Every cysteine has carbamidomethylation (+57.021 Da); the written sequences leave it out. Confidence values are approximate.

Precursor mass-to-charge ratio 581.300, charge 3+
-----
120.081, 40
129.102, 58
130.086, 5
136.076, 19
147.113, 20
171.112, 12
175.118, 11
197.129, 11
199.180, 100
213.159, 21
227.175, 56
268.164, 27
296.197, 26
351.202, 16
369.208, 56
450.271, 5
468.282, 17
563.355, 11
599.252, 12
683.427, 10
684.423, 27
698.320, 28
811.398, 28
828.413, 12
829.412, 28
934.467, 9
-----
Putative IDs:
- LIVAAEGNYLVDDHGR	strong, 90%
Elemental formula: C76H120N22O25
Calculated monoisotopic mass: 1740.8795 Da
Protein: Omega-amino acid--pyruvate aminotransferase (PP_0596, Q88Q98)
Position in protein: 36-51
Protein's organism: Pseudomonas putida
Observed mass: 1740.878 Da
Stretches of unproven order: V3-Y9, D12-G15
Peak assignments: 136.076 Imm-Y; 175.118 y1; 199.180 a2; 227.175 b2; 599.252 y5; 698.320 y6; 811.398 y7

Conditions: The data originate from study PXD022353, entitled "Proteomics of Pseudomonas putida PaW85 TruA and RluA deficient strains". The analysed material came from Pseudomonas putida KT2440. Sample conditions: strain: PaW85 (KT2440 isogenic); material: whole cells; genotype: wild type; medium: M9 glucose + casamino acids; time: mid-log phase. Cleavage enzyme: trypsin. What were the spectra measured on? LTQ Orbitrap XL.